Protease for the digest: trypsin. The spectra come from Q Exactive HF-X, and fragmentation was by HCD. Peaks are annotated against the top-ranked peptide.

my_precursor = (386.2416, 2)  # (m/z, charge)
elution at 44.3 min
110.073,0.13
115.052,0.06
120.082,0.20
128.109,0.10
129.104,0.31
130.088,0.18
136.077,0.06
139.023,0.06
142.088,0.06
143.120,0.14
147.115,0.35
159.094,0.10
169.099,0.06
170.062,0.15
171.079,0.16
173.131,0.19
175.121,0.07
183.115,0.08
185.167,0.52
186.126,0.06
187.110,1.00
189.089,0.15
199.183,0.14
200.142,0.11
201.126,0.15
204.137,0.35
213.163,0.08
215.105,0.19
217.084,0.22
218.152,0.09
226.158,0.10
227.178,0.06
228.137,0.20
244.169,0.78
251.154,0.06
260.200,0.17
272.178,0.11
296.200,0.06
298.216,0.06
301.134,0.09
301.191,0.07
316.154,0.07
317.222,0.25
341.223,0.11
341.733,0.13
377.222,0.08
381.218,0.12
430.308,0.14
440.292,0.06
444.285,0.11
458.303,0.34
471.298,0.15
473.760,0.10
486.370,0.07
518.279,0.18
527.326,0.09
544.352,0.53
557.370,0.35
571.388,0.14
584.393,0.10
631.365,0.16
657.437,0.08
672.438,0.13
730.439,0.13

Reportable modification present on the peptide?
Modifications to report: none.

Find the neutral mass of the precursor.
770.469 Da; that is (m/z − 1.00728) times 2.

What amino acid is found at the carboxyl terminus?
K, that is, lysine.

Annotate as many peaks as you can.
147.12 y1 +K, 204.14 y2 +G, 317.22 y3 +L, 430.31 y4 +L, 544.35 y5 +N, 657.44 y6 +I, 115.05 b2 +GG, 228.14 b3 +I, 129.10 y1-H2O, 130.09 y1-NH3, 186.13 y2-H2O, 187.11 y2-NH3, 527.33 y5-NH3, 200.14 a3, 341.22 INL internal

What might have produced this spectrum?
{"GGINLLGK": "90%"}
Another precursor seems to contribute: LVTDVLHYAK (3+, m/z 386.89): 213.16 b2, 218.15 y2, 381.22 y3, 518.28 y4, 631.37 y5, 730.44 y6